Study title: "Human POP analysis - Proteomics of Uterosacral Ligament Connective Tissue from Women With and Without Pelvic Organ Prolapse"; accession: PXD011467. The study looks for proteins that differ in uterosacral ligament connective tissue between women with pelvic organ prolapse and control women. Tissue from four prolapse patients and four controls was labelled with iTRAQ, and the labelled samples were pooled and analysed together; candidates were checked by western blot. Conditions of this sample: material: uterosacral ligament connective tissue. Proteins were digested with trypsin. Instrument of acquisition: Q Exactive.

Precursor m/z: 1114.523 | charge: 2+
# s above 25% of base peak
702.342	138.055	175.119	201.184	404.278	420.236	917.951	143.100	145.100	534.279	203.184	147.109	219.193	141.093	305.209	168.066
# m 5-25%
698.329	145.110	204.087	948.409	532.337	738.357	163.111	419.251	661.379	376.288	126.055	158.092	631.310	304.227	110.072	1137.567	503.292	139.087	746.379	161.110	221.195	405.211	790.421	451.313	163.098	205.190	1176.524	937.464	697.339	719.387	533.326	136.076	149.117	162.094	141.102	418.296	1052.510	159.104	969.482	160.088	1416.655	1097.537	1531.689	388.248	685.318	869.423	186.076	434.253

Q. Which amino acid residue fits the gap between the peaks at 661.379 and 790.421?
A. The gap amounts to 129.042; the matching residue is glutamate (E) at residue mass 129.043.

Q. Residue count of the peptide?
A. Length: 16 residues.

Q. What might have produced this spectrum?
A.
* [iTRAQ8plex]-VQEEFDIDMDAPETER (99%)

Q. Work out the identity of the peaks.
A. y1 = 175.12; y3 = 405.21; y5 = 631.31; y6 = 702.34; y8 = 948.41; y10 = 1176.52; b1 = 404.28; b2 = 532.34; b3 = 661.38; b4 = 790.42; b6 = 1052.51; y1-NH3 = 158.09; y6-NH3 = 685.32; a1 = 376.29

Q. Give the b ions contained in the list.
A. b1, b2, b3, b4 and b6.

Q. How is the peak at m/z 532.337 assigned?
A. That peak, m/z 532.337, is b2: the first 2 residues (VQ), charge 1+.